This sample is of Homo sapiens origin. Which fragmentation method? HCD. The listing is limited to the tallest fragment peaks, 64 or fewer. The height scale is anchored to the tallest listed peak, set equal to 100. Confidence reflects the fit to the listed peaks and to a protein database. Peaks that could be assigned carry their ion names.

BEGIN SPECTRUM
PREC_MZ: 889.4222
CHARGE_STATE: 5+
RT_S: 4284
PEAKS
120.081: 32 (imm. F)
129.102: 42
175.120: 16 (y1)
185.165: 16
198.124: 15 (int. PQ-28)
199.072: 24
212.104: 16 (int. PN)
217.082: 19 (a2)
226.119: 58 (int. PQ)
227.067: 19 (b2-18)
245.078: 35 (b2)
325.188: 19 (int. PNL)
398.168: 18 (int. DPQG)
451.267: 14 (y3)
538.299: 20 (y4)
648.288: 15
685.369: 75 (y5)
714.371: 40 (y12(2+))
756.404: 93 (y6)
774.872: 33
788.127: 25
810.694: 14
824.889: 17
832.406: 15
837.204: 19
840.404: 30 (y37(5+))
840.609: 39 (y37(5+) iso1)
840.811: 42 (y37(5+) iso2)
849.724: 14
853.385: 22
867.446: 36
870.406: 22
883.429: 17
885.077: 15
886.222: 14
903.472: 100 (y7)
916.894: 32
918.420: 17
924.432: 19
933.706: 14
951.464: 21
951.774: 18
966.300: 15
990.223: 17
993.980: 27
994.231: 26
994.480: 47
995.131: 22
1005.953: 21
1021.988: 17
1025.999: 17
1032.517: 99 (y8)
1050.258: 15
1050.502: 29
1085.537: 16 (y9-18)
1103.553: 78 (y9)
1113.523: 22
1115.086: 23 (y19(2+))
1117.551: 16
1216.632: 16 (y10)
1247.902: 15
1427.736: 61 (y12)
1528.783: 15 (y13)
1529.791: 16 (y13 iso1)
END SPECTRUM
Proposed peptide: EDPQGDAAQKTDTSHHDQDHPTFNKITPNLAEFAFSLYR via the M+1 peak - 0.90
Modifications: none
Bonds covered: 13 of 38
Protein: Alpha-1-antitrypsin (SERPINA1, P01009)
Observed mass: 4442.075 Da (M+1 peak)